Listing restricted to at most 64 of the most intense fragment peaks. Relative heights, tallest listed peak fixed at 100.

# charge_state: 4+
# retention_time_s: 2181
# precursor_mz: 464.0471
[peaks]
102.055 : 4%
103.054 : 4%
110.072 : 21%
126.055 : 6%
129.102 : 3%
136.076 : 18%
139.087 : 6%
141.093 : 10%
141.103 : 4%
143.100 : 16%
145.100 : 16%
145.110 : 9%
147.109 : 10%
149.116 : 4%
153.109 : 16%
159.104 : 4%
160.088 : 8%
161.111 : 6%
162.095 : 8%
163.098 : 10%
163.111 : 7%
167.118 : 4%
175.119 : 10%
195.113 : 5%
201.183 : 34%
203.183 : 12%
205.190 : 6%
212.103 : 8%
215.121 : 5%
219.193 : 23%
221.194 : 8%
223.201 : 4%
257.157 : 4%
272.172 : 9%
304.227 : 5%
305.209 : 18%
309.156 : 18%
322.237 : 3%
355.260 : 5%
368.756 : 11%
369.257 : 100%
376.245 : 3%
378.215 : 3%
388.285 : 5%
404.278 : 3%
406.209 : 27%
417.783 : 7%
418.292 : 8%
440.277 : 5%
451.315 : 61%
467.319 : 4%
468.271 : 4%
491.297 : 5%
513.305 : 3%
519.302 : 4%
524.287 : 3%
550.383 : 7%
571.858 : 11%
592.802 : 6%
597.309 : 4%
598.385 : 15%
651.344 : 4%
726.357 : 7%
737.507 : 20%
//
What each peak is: 451.315 (y1+ +K[+304.2054]); 598.385 (y2+ +F); 737.507 (b1+ +[+304.2054]-K[+304.2054]); 369.257 (b1++); 417.783 (b2++ +P); 571.858 (b5++ +PPN); 309.156 (internal-PPN); 406.209 (internal-PPPN); 305.209 (tag ion)
Peptide call: [+304.2054]-K[+304.2054]PPPNLFK[+304.2054] [confident]
Theoretical neutral mass: 1852.1703 Da
Precursor mass error: -5.9 ppm
Share of listed intensity explained: 39%
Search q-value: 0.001
Organism: Homo sapiens
Observed mass: 1852.159 Da
Residues whose order the peaks leave open: P3-N5

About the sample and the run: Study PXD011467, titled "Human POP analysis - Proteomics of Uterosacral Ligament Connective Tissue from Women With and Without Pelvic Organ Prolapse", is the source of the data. Organism: Homo sapiens. Conditions of this sample: material: uterosacral ligament connective tissue. Digestion protease: trypsin. Instrument of acquisition: Q Exactive.